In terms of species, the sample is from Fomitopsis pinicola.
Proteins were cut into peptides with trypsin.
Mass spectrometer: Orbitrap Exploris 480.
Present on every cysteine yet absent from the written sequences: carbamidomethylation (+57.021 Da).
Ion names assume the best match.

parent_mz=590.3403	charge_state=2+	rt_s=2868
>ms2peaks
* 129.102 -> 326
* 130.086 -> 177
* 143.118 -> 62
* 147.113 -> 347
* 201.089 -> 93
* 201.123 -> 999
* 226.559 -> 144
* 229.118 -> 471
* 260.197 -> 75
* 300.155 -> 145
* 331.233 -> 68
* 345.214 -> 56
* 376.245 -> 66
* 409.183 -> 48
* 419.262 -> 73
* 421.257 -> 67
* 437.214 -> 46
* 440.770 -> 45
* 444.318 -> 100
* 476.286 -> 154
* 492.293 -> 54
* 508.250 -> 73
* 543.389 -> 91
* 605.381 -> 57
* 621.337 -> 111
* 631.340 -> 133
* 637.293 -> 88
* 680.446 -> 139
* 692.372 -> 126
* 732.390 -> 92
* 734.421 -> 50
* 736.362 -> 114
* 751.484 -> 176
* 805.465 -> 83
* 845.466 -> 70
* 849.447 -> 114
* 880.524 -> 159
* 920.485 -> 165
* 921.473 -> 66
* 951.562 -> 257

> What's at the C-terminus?
Lysine (K).

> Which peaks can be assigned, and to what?
147.113 → y1
260.197 → y2
331.233 → y3
444.318 → y4
543.389 → y5
680.446 → y6
751.484 → y7
376.245 → y7^2
880.524 → y8
440.770 → y8^2
951.562 → y9
476.286 → y9^2
229.118 → b2
300.155 → b3
637.293 → b6
736.362 → b7
849.447 → b8
920.485 → b9
129.102 → y1-18
130.086 → y1-17
201.123 → a2
201.089 → int. AE
409.183 → int. AEAH
421.257 → int. AHVL
437.214 → int. EAHV

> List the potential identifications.
DLAEAHVLAIK (confidence 0.99)

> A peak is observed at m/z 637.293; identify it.
mz=637.293; ion=b6; description=the first 6 residues (DLAEAH), charge 1+

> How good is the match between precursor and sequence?
m/z calculated: 590.3402. Resulting error: +0.1 ppm.